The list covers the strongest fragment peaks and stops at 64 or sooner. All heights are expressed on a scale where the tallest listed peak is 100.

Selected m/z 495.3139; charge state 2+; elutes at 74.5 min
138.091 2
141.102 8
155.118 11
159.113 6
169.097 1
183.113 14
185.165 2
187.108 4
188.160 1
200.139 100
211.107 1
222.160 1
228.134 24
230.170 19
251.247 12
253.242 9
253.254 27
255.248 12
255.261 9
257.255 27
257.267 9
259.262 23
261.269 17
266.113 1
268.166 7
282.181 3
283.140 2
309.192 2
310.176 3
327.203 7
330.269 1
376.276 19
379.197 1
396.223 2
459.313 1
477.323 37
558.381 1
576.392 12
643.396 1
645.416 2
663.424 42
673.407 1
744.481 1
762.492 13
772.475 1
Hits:
* NLVSVTK(tmt): firm, 99%
Formula: C41[13C]4H81N10[15N]O13
Mass error: +1.3 ppm
Intensity explained: 60%
Cleavages seen: 5 of 6
Precursor neutral mass: 988.613 Da
Residues the ladder does not order: N1-L2
What each peak is:
376.276	y1
477.323	y2
576.392	y3
663.424	y4
762.492	y5
228.134	b2
327.203	b3
459.313	y2-H2O
558.381	y3-H2O
645.416	y4-H2O
744.481	y5-H2O
211.107	b2-NH3
309.192	b3-H2O
310.176	b3-NH3
396.223	b4-H2O
200.139	a2
159.113	internal VS-CO
169.097	internal VS-H2O
187.108	internal VS
230.170	tag ion

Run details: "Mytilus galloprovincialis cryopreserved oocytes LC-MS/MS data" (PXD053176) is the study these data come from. Sample species: Mytilus galloprovincialis. The sample: material: oocytes; multiplexed conditions: seawater control, DMSO 1.5 M, ethylene glycol 1.5 M, each cryoprotectant with flash freezing or monitored slow freezing; fraction: 4. Proteolysis was carried out with trypsin. Instrument: LTQ Orbitrap Elite.